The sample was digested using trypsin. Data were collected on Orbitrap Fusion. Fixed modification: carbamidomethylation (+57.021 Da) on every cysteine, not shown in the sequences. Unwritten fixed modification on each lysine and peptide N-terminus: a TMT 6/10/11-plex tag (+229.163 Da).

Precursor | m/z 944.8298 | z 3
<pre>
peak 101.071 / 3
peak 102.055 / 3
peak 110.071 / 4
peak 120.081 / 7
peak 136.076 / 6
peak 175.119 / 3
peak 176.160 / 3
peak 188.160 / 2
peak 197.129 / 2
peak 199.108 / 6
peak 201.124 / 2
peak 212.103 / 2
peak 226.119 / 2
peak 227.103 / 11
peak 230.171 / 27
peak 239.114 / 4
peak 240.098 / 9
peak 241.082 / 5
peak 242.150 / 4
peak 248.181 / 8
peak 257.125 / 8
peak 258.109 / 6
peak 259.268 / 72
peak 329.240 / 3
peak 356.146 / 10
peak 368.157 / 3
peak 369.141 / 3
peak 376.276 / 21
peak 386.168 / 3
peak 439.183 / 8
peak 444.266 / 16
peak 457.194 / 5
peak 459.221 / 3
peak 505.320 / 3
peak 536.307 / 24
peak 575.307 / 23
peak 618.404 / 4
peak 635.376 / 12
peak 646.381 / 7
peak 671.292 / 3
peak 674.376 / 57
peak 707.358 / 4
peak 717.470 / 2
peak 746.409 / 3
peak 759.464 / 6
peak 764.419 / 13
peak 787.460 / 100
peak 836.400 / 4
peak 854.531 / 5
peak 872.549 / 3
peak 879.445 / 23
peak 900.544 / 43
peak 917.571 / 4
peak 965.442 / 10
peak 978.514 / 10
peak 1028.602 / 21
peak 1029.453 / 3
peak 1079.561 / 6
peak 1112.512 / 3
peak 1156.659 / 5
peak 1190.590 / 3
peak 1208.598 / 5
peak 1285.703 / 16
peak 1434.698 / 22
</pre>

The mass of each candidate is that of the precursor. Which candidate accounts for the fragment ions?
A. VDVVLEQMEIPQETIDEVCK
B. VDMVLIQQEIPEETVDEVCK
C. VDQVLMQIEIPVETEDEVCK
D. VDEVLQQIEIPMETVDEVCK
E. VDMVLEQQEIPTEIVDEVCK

(B)
Matched b and y ions: 7 for A, 18 for B, 10 for C, 10 for D and 11 for E.

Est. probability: 99%
Fragment ions:
101.071: immonium Q
102.055: immonium E
199.108: PE-CO internal
201.124: TV internal
227.103: PE internal
230.171: tag ion
240.098: QE-H2O internal
242.150: IQ internal
257.125: QQ internal
258.109: QE internal
329.240: b1
356.146: PEE internal
368.157: QQE-H2O internal
376.276: y1
386.168: QQE internal
444.266: b2
457.194: PEET internal
536.307: y2
575.307: b3
635.376: y3
646.381: a4
671.292: PEETVD internal
674.376: b4
746.409: y4-H2O
759.464: a5
764.419: y4
787.460: b5
872.549: a6
879.445: y5
900.544: b6
978.514: y6
1028.602: b7
1079.561: y7
1156.659: b8
1190.590: y8-H2O
1208.598: y8
1285.703: b9
1434.698: y10